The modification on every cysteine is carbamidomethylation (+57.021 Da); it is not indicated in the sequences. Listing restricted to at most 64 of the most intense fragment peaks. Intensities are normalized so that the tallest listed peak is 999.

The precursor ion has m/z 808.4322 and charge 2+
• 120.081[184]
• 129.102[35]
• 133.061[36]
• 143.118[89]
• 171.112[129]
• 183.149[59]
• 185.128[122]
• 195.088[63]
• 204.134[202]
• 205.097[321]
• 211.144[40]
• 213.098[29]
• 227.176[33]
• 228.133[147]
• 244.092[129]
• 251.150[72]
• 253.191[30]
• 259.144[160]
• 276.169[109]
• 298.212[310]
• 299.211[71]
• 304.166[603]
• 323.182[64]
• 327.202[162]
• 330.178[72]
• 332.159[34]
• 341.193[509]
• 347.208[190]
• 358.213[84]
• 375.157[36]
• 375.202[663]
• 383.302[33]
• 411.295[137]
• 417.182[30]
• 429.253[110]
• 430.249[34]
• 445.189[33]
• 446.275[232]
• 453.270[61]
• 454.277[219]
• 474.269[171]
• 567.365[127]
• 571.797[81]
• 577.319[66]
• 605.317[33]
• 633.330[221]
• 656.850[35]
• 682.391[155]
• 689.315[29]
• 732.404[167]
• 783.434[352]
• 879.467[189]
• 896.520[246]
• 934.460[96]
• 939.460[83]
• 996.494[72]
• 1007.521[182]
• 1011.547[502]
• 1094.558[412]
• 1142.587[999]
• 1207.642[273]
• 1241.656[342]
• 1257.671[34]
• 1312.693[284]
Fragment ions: 120.081 Imm-F, 129.102 y1-H2O+, 143.118 int(VA-CO), 171.112 int(VA), 195.088 int(HG), 204.134 y2+, 205.097 b2+, 227.176 int(II), 228.133 int(GVA), 251.150 int(IH), 276.169 a3+, 304.166 b3+, 323.182 y3-H2O+, 327.202 int(GVAV), 341.193 y3+, 347.208 a4+, 375.202 b4+, 417.182 int(AVMD), 446.275 a5+, 454.277 y4+, 474.269 b5+, 567.365 y5+, 571.797 y10++, 577.319 a6+, 605.317 b6+, 656.850 y12++, 682.391 y6+, 783.434 y7+, 896.520 y8+, 1011.547 y9+, 1142.587 y10+, 1241.656 y11+, 1312.693 y12+
Top candidate: FGVAVMDITDIIHGK, 0.99
Mods: none | Molecular formula: C73H118N18O21S | Theoretical neutral mass: 1614.8440 Da | Cleavages seen: 12 of 14 | From protein: Dedicator of cytokinesis protein 5 (DOCK5, Q9H7D0) | Position in protein: 322-336 | Species: Homo sapiens | Observed mass: 1614.850 Da

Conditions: Organism: Homo sapiens. Sample details: material: peripheral blood mononuclear cell nuclear extract; treatment: none (nuclear proteome); extract: nuclear extract, FASP digest; method: label-free, SAX fractionation; fraction: SAX pH 4. Fragmentation was done with HCD.